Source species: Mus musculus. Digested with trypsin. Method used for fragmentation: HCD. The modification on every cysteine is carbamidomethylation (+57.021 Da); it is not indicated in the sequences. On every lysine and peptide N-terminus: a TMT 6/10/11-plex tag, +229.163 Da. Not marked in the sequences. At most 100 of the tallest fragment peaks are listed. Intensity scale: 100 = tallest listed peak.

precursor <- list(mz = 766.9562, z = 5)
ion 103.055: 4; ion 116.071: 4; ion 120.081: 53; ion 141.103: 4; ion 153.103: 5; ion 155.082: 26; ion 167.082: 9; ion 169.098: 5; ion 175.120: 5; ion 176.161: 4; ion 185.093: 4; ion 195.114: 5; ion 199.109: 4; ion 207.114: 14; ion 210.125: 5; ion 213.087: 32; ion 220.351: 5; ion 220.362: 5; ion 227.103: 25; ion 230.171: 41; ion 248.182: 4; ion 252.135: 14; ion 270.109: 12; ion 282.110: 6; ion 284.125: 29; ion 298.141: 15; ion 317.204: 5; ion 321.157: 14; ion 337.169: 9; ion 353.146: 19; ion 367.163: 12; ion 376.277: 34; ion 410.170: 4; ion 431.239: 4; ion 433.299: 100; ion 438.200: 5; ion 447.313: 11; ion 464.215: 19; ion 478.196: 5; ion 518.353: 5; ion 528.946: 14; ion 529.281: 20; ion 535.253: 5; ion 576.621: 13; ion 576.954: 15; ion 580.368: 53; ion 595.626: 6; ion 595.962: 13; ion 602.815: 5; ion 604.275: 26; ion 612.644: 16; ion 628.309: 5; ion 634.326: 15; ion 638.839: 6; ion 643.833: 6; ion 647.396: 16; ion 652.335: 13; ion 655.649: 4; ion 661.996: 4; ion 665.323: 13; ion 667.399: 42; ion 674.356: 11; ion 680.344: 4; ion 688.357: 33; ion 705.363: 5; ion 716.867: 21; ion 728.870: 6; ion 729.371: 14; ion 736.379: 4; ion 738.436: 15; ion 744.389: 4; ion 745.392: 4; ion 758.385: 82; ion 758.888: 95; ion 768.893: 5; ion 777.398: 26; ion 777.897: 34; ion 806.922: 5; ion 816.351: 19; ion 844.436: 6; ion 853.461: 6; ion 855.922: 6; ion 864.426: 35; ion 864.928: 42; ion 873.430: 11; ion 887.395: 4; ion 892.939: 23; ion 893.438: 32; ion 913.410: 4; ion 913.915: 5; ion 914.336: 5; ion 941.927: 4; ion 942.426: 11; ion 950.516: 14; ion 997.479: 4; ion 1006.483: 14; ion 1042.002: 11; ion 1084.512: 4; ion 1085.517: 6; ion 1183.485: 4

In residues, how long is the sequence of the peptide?
34 amino acid residues.

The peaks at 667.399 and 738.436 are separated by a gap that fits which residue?
Spacing 71.037 -> alanine (A), residue mass 71.037.

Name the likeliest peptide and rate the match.
SSTEARPGTSTAGT[Phospho]PDGPEAPPGPDAS[Phospho]PDASFGK (fairly high, 95%)

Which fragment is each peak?
376.277 = y1, 433.299 = y2, 580.368 = y3, 667.399 = y4, 738.436 = y5, 853.461 = y6, 950.516 = y7, 317.204 = b1, 634.326 = b4, 705.363 = b5, 431.239 = b6²⁺, 688.357 = b12²⁺, 716.867 = b13²⁺, 913.410 = b16²⁺, 941.927 = b17²⁺, 680.344 = y12-H3PO4²⁺, 728.870 = y13-H3PO4²⁺, 777.398 = y14-H3PO4²⁺, 844.436 = b6-NH3, 643.833 = b11-H2O²⁺, 758.385 = b14-H3PO4²⁺, 864.426 = b16-H3PO4²⁺, 892.939 = b17-H3PO4²⁺, 252.135 = internal PPG, 270.109 = internal PDG, 284.125 = internal GPE, 298.141 = internal PEA, 367.163 = internal PDGP, 438.200 = internal PGPDA, 464.215 = internal PPGPD, 535.253 = internal PPGPDA, 120.081 = imm(F), 230.171 = tag ion, 758.888 = b14-H3PO4²⁺ M+1, 777.897 = y14-H3PO4²⁺ M+1, 864.928 = b16-H3PO4²⁺ M+1, 893.438 = b17-H3PO4²⁺ M+1, 913.915 = b16²⁺ M+1

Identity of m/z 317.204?
The identity of the m/z 317.204 peak is b1: the first residue (S), charge 1+.

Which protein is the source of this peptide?
Membrane-associated phosphatidylinositol transfer protein 1 (Pitpnm1, O35954), residues 274 to 307.

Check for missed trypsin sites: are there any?
It has none.

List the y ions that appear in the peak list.
y1, y2, y3, y4, y5, y6 and y7.